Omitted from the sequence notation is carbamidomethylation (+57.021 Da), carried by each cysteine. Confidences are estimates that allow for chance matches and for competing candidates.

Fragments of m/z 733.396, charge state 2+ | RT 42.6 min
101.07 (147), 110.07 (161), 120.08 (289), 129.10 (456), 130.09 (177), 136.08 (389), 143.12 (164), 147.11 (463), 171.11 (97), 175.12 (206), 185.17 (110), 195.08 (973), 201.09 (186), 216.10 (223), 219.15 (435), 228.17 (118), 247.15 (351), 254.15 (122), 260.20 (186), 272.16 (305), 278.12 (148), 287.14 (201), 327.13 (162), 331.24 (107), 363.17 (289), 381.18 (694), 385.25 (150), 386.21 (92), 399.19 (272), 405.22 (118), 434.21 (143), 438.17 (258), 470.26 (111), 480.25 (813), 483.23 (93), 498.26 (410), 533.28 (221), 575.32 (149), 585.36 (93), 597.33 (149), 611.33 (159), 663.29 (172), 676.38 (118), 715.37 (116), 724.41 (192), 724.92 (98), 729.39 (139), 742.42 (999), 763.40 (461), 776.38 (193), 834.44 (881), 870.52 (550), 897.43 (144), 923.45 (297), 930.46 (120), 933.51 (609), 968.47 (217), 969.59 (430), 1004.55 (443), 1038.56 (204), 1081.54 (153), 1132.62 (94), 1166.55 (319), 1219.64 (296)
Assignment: VFSQAVASTGLTER, probability 0.99
Mods: none | Calculated mass: 1464.7573 Da | Bond coverage: 10 of 13 | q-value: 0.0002 | Precursor neutral mass: 1464.777 Da | Residues the ladder does not order: V1-F2, G10-L11, T12-E13
Labelled peaks: [(101.07, "Q immonium"), (120.08, "F immonium"), (175.12, "y1"), (219.15, "a2"), (247.15, "b2"), (254.15, "internal TGL-H2O"), (272.16, "internal TGL"), (287.14, "y2-NH3"), (363.17, "internal FSQ"), (386.21, "internal SQAV"), (405.22, "y3"), (434.21, "internal FSQA"), (533.28, "b5"), (575.32, "y5"), (676.38, "y6"), (763.40, "y7"), (834.44, "y8"), (933.51, "y9"), (1004.55, "y10"), (1132.62, "y11"), (1219.64, "y12")]

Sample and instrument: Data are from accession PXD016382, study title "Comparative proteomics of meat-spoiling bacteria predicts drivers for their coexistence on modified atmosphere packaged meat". Sample conditions: material: bacterial cells; medium: meat simulation medium; time: exponential growth phase. The protein sample was treated with trypsin for digestion. Tandem mass spectra were obtained on Q Exactive HF-X by means of HCD fragmentation.